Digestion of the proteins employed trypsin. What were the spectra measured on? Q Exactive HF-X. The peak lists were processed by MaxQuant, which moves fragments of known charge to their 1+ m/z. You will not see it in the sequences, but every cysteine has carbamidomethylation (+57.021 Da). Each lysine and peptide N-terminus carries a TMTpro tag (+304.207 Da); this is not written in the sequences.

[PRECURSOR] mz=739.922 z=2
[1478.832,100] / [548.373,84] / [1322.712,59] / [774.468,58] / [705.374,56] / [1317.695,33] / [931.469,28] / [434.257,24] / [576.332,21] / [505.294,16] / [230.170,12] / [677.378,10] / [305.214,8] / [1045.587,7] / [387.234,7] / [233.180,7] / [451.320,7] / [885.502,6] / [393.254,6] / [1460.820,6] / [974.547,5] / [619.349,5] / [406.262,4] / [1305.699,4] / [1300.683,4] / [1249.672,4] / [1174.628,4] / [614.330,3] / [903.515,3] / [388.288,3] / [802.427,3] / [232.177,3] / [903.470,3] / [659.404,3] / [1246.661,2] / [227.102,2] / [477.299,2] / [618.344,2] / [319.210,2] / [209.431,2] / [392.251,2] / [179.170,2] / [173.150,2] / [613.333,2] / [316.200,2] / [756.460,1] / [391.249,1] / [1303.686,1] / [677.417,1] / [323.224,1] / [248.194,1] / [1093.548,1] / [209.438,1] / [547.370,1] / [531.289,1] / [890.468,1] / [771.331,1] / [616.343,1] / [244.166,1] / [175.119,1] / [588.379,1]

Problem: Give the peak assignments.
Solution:
- 451.320: y1 +K
- 548.373: y2 +P
- 677.417: y3 +E
- 774.468: y4 +P
- 903.515: y5 +E
- 974.547: y6 +A
- 1045.587: y7 +A
- 434.257: b1 +E
- 505.294: b2 +A
- 576.332: b3 +A
- 705.374: b4 +E
- 802.427: b5 +P
- 931.469: b6 +E
- 659.404: y3-H2O
- 756.460: y4-H2O
- 885.502: y5-H2O
- 406.262: a1
- 477.299: a2
- 677.378: a4
- 903.470: a6
- 1478.832: precursor
- 227.102: int. EP
- 305.214: whole tag

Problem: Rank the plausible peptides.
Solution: EAAEPEPK
How sure: 99%

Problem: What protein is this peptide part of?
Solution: DNA repair nuclease/redox regulator APEX1 (APEX1, A0A9F2R8E0), residues 18 to 25.

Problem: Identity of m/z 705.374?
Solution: m/z 705.374 is due to b4, that is, the first 4 residues (EAAE), charge 1+.

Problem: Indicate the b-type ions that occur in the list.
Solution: b1, b2, b3, b4, b5 and b6.

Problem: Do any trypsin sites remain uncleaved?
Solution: None present.